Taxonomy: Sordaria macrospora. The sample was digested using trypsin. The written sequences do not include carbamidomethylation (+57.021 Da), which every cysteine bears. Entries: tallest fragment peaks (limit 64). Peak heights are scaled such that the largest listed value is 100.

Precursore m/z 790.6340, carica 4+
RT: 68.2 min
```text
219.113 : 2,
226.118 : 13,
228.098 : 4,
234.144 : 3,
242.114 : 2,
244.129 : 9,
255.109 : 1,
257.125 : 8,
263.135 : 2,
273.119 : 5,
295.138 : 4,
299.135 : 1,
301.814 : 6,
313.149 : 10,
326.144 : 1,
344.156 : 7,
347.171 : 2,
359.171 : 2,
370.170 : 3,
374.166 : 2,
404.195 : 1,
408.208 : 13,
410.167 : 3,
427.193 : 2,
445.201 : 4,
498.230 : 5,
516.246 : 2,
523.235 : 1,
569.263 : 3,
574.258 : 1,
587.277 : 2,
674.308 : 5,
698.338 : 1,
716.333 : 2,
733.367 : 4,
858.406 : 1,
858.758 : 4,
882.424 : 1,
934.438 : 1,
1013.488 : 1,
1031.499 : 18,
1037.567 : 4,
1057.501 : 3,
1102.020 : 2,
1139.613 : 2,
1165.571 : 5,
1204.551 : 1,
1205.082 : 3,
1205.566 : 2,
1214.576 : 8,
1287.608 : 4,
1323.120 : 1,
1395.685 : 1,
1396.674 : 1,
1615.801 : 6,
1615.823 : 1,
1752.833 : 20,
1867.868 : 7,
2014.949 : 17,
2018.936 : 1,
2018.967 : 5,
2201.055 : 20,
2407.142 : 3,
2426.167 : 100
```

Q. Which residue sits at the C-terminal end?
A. K (lysine).

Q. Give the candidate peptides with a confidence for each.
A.
#1 AATSGQAFPQSVFDHWERLPGGSPLDSSSK - 99%

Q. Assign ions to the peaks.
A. int. AF (219.113), b3-H2O (226.118), y2 (234.144), int. GSP (242.114), b3 (244.129), int. SGQ-H2O (255.109), int. GQA (257.125), int. SGQ (273.119), int. PGGS (299.135), b4-H2O (313.149), int. SGQA (344.156), int. QAF (347.171), b5-H2O (370.170), int. TSGQ (374.166), int. GQAF (404.195), y4 (408.208), b6-H2O (498.230), b6 (516.246), y5 (523.235), b7-H2O (569.263), b7 (587.277), int. PQSVFD (674.308), b8-H2O (716.333), y7 (733.367), y23^3 (858.406), y10 (934.438), y11-H2O (1013.488), y11 (1031.499), y19^2 (1057.501), b23-H2O^2 (1205.082), b23-NH3^2 (1205.566), y15 (1615.801), y16 (1752.833), y17 (1867.868), y18 (2014.949), y20 (2201.055), y22 (2426.167)